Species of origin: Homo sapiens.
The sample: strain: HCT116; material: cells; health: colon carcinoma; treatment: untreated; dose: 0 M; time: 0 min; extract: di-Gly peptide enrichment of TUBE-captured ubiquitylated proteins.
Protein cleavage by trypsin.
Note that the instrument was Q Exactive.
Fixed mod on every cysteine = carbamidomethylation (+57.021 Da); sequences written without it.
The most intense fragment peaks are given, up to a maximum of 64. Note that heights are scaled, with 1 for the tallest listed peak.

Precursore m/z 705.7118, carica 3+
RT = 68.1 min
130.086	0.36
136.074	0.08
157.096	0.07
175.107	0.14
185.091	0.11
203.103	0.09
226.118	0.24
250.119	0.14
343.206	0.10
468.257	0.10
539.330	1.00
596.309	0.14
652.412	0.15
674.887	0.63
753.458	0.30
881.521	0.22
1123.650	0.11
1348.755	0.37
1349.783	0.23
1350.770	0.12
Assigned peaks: 343.206 [y3] | 539.330 [y5] | 652.412 [y6] | 753.458 [y7] | 881.521 [y8] | 1123.650 [y9] | 1348.755 [y11] | 674.887 [y11++] | 203.103 [b2] | 185.091 [b2-H2O] | 175.107 [a2] | 226.118 [int(PQ)] | 468.257 [int(PQK(+114.04))] | 136.074 [immonium Y]
Putative peptide: TTNYSTVPQK(+114.04)QTLPVAPR (probable, 90%)
Molecular formula: C92H151N27O30; Precursor error: +0.7 ppm; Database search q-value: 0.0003; Protein match: Zinc finger CCCH domain-containing protein 14 (ZC3H14, Q6PJT7); Measured neutral mass: 2114.114 Da